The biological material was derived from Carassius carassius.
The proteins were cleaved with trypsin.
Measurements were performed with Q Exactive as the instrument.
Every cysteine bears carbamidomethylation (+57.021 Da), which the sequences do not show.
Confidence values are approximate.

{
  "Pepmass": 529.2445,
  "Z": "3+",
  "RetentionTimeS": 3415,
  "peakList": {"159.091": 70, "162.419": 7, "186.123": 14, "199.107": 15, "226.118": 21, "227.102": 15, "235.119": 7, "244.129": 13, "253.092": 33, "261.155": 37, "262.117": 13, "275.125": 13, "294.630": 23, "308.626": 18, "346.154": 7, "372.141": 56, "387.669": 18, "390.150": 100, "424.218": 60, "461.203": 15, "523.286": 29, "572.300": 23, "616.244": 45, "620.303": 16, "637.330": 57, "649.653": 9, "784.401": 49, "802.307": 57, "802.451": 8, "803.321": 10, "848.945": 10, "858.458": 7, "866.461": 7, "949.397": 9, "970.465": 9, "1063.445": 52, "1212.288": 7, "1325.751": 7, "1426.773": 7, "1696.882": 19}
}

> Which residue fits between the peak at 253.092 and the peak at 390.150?
Peak-to-peak difference 137.058; matches histidine (H), residue mass 137.059.

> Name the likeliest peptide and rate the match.
DHHPEWFNVYNK, 99%

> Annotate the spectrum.
390.150 is b3; 159.091 is W immonium; 424.218 is y3; 637.330 is y5; 372.141 is b3-H2O; 1063.445 is b8; 784.401 is y6; 616.244 is b5; 261.155 is y2; 253.092 is b2; 523.286 is y4; 308.626 is b5 2+; 620.303 is y5-NH3; 227.102 is internal-PE; 199.107 is internal-PE-CO; 275.125 is internal-HH; 262.117 is internal-FN; 244.129 is y2-NH3; 949.397 is b7; 970.465 is y7; 235.119 is internal-HP

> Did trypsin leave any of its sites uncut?
No missed sites.